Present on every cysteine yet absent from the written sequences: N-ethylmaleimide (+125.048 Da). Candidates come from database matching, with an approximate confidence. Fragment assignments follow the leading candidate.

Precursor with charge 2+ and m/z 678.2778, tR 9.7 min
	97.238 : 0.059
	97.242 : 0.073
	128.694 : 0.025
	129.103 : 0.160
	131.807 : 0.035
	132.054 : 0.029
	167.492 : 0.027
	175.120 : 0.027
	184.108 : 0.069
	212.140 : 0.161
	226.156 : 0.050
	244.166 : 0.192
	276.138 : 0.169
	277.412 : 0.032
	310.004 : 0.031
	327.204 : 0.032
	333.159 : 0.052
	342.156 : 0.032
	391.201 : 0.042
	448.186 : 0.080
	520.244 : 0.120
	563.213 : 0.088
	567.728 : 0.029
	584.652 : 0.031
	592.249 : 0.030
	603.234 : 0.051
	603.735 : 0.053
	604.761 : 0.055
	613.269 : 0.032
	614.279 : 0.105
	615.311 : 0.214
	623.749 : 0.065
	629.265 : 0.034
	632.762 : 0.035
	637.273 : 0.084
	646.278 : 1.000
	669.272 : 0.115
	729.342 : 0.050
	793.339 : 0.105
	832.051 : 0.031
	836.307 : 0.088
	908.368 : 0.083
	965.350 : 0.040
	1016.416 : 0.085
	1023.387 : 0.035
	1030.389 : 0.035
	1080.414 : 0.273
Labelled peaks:
ion	m/z
y2	244.17
y3	391.20
y4	520.24
y7	793.34
y8	908.37
y9	1023.39
y10	1080.41
y11 2+	604.76
b2	276.14
b3	333.16
b4	448.19
b5	563.21
b8	836.31
b9	965.35
y1-H2O	129.10
y2-H2O	226.16
y3-CH4SO	327.20
y7-CH4SO	729.34
y10-CH4SO	1016.42
b2-CH4SO	212.14
parent-CH4SO 2+	646.28
parent-H2O 2+	669.27
Leading candidate: M[+15.9949]KGDDGTDEM[+15.9949]PK - 0.99
Mods: oxidation on M1 and oxidation on M10
Molecular formula: C52H86N14O24S2
Calculated monoisotopic mass: 1354.5381 Da
Share of listed intensity explained: 71%
Cleavages seen: 8 of 11
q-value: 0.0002
Taxon: Drosophila melanogaster
Order not shown by the fragments: G6-D8, P11-K12

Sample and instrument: Taxon: Drosophila melanogaster. Recorded for this sample: strain: S2R+; material: cells; silac mix: Hakai knockdown (heavy) vs lacZ control knockdown (light), forward. Digestion protease: trypsin. Instrument: Q Exactive Plus; fragmentation: HCD.